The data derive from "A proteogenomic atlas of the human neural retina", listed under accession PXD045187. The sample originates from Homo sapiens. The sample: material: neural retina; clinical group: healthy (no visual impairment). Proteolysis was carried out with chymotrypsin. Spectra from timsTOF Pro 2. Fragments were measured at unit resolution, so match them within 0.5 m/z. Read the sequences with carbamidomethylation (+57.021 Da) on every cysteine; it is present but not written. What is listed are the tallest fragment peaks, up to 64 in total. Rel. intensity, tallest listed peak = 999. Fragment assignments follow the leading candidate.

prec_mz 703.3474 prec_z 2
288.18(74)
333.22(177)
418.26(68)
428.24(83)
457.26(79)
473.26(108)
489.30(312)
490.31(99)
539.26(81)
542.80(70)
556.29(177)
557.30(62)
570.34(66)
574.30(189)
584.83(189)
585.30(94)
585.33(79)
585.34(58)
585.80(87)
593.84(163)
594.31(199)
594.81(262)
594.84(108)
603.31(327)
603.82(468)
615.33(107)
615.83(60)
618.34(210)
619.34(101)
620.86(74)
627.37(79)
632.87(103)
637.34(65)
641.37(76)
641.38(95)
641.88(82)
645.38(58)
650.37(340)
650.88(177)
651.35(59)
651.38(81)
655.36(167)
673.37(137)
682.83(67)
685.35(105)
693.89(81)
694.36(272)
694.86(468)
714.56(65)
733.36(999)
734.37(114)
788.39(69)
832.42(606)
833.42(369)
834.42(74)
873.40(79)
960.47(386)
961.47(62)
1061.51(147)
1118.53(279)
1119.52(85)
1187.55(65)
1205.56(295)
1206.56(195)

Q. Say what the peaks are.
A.
* 288.18 = b3
* 333.22 = y3
* 418.26 = a5
* 428.24 = b5-H2O
* 489.30 = y5
* 490.31 = y5+i
* 556.29 = b6-H2O
* 574.30 = b6
* 594.31 = y12-H2O^2
* 603.31 = y12^2
* 615.33 = b12^2
* 618.34 = y6
* 619.34 = y6+i
* 645.38 = a7
* 655.36 = b7-H2O
* 673.37 = b7
* 694.36 = p-H2O^2
* 733.36 = y7
* 734.37 = y7+i
* 788.39 = b8
* 832.42 = y8
* 833.42 = y8+i
* 960.47 = y9
* 961.47 = y9+i
* 1061.51 = y10
* 1118.53 = y11
* 1119.52 = y11+i
* 1187.55 = y12-H2O
* 1205.56 = y12
* 1206.56 = y12+i

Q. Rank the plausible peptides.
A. SLSGTQVDEGVRSA
Chance of being right: 0.99